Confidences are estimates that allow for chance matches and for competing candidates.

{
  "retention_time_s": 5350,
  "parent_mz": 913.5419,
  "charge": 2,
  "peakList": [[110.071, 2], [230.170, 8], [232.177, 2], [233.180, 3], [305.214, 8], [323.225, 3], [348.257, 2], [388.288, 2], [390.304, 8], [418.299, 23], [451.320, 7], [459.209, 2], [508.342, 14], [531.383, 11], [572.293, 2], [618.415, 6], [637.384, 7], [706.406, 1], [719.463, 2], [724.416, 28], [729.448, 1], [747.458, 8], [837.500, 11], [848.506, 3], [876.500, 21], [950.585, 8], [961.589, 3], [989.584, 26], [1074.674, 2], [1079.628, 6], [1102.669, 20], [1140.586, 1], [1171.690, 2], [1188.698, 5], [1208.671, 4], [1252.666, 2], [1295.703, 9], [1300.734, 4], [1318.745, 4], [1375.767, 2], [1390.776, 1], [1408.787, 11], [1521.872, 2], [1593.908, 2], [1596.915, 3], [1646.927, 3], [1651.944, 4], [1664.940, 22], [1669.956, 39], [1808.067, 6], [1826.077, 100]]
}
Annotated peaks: 451.320 is y1; 508.342 is y2; 637.384 is y3; 724.416 is y4; 837.500 is y5; 950.585 is y6; 1079.628 is y7; 1208.671 is y8; 1295.703 is y9; 1408.787 is y10; 418.299 is b1; 531.383 is b2; 618.415 is b3; 747.458 is b4; 876.500 is b5; 989.584 is b6; 1102.669 is b7; 1318.745 is b9; 1375.767 is b10; 706.406 is y4-H2O; 1390.776 is y10-H2O; 729.448 is b4-H2O; 1171.690 is b8-H2O; 1300.734 is b9-H2O; 390.304 is a1; 719.463 is a4; 848.506 is a5; 961.589 is a6; 1074.674 is a7; 1826.077 is precursor; 459.209 is int LSEE; 305.214 is tag ion
Shortlist: {"(tmtpro)-ILSEELISEGK(tmtpro)": 0.99}
Matched intensity: 77%; Backbone bonds with an ion: 10 of 10; Protein's organism: Rattus norvegicus; Residues whose order the peaks leave open: none

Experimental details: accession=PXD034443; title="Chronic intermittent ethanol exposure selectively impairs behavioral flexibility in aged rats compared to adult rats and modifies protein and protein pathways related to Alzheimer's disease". The biological source of the sample is Rattus norvegicus. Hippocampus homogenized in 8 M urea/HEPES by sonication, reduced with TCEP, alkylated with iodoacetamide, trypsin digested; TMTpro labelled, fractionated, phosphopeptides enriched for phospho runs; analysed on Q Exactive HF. Recorded for this sample: material: hippocampus; time: young adult (8 weeks old at start); tmt mix: ethanol gavage and water gavage rats; fraction: 1. The protein sample was treated with trypsin for digestion. Run on Q Exactive HF.